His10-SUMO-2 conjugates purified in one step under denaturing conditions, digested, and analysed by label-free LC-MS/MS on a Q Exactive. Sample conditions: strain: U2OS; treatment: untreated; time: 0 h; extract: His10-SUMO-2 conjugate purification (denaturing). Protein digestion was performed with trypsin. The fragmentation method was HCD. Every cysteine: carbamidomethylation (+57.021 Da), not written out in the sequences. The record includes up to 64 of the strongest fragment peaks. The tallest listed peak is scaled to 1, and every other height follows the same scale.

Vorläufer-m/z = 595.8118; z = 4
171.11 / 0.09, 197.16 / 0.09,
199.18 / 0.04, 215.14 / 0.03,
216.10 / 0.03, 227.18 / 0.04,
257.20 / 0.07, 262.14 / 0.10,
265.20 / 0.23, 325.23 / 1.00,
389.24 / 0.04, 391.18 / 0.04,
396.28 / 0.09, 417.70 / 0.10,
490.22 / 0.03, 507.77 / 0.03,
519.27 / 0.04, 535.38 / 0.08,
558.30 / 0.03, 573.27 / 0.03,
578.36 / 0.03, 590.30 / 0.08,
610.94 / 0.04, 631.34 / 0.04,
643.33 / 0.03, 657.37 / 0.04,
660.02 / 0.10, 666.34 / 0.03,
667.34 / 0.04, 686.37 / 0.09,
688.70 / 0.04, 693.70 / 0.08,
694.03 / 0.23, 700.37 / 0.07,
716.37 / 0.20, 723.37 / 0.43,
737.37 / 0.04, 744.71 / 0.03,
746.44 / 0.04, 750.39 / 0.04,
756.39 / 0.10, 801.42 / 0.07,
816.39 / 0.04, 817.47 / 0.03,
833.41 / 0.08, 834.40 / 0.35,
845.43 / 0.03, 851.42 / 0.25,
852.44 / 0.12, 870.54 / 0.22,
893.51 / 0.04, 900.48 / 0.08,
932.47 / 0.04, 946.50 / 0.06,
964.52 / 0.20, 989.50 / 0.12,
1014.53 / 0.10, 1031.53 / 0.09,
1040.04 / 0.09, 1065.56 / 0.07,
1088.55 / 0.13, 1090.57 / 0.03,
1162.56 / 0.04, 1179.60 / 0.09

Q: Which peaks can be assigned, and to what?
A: 262.14 y2; 391.18 y3; 519.27 y4; 666.34 y5; 723.37 y6; 851.42 y7; 964.52 y8; 1065.56 y9; 1179.60 y10; 590.30 y10++; 660.02 y18+++; 1040.04 y19++; 693.70 y19+++; 737.37 y20+++; 756.39 y21+++; 171.11 b2; 833.41 y7-H2O; 834.40 y7-NH3; 417.70 y7-NH3++; 946.50 y8-H2O; 1162.56 y10-NH3; 1031.53 y19-NH3++

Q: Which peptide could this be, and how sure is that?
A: LGMTTGRLQSGVNTLQGFKEDK
Est. probability: 0.99

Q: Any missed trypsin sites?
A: 2, after R7 and K19.

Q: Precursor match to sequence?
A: The theoretical value, m/z 595.8127, yields a relative error of -1.5 ppm.